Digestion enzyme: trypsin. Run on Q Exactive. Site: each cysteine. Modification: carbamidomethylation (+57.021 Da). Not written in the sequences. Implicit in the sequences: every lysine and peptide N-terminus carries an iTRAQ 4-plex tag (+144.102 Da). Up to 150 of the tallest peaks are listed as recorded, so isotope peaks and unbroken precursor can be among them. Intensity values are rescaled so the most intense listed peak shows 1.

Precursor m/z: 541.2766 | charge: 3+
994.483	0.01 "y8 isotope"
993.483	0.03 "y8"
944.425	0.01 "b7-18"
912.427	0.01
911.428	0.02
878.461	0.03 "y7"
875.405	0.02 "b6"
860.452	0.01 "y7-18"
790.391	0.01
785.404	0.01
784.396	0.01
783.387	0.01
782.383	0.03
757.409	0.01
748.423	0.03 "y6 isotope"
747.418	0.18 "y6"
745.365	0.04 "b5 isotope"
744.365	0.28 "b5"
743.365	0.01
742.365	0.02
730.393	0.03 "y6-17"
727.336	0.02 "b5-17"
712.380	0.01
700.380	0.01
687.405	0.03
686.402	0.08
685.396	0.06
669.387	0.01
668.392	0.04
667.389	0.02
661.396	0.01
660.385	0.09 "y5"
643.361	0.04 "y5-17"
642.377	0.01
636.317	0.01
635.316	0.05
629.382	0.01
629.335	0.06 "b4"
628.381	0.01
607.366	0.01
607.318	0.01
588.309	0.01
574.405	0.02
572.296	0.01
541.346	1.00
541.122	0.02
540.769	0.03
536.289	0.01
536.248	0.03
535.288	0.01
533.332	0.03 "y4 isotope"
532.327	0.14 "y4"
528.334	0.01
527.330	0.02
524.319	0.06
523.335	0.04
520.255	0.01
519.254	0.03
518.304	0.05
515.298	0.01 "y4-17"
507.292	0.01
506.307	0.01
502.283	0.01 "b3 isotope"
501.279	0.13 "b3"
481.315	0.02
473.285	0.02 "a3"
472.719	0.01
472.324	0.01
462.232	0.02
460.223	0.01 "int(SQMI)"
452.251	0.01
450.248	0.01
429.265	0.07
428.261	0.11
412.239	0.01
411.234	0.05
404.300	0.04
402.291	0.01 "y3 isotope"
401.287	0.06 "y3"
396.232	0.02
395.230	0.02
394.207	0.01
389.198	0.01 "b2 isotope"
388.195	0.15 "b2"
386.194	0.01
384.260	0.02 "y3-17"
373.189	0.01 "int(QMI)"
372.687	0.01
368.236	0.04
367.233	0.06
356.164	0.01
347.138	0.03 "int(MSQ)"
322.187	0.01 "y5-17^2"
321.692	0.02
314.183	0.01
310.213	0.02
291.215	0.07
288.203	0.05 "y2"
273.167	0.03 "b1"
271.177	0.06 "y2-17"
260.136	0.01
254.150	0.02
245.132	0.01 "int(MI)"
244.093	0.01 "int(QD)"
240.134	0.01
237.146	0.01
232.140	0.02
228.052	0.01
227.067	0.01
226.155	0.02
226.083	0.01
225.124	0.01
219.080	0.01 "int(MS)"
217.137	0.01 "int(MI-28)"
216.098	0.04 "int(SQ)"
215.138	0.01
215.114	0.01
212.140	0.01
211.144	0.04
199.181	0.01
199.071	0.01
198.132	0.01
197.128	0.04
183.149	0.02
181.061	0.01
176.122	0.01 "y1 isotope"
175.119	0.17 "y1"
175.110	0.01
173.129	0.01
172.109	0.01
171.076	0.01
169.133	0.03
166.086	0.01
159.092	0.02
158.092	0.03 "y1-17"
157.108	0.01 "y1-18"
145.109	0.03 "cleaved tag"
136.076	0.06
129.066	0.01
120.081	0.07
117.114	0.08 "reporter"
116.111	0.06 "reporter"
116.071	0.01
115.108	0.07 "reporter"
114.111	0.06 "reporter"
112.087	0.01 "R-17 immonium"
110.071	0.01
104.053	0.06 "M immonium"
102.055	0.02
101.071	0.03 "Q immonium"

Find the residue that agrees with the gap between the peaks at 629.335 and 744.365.
Delta = 115.030; match: aspartate (D) (residue mass 115.027).

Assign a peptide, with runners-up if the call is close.
QDLQDMSQMILR, probability 0.99

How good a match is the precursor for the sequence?
The m/z calculates to 541.2768, so the error is -0.4 ppm.

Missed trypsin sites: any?
Missed sites: 0.